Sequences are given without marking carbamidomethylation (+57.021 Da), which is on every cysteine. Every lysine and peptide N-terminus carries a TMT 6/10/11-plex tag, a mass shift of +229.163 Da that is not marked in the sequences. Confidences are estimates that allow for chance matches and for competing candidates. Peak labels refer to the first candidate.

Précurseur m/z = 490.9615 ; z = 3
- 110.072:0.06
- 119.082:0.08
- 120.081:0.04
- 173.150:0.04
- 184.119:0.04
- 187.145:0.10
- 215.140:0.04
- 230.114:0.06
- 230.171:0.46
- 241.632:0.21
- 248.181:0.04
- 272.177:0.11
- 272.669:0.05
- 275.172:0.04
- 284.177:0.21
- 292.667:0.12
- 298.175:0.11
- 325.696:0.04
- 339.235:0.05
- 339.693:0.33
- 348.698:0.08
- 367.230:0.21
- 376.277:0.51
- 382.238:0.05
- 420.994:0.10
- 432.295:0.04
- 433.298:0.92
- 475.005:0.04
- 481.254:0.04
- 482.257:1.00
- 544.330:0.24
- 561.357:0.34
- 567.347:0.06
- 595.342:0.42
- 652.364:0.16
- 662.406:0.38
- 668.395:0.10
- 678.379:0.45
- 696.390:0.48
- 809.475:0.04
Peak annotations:
| m/z | ion |
|---|---|
| 376.277 | y1 |
| 433.298 | y2 |
| 561.357 | y3 |
| 662.406 | y4 |
| 367.230 | b1 |
| 184.119 | b1(2+) |
| 482.257 | b2 |
| 241.632 | b2(2+) |
| 595.342 | b3 |
| 298.175 | b3(2+) |
| 696.390 | b4 |
| 348.698 | b4(2+) |
| 809.475 | b5 |
| 544.330 | y3-17 |
| 272.669 | y3-17(2+) |
| 678.379 | b4-18 |
| 339.693 | b4-18(2+) |
| 339.235 | a1 |
| 567.347 | a3 |
| 668.395 | a4 |
| 187.145 | int(LT-28) |
| 215.140 | int(LT) |
| 230.114 | int(TQ) |
| 110.072 | immonium H |
| 230.171 | cleaved tag |
Possible identities:
  HN[Deamidated]LTITQGK, 99%
Theoretical neutral mass: 1469.8608 Da | Precursor mass error: +1.3 ppm | Protein match: Insulin receptor (Insr, P15208) | Organism: Mus musculus | Neutral mass: 1469.863 Da | Order not fixed by the main ion series: none

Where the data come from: Species sampled: Mus musculus. The sample: strain: C57BL/6J; material: pancreatic islets.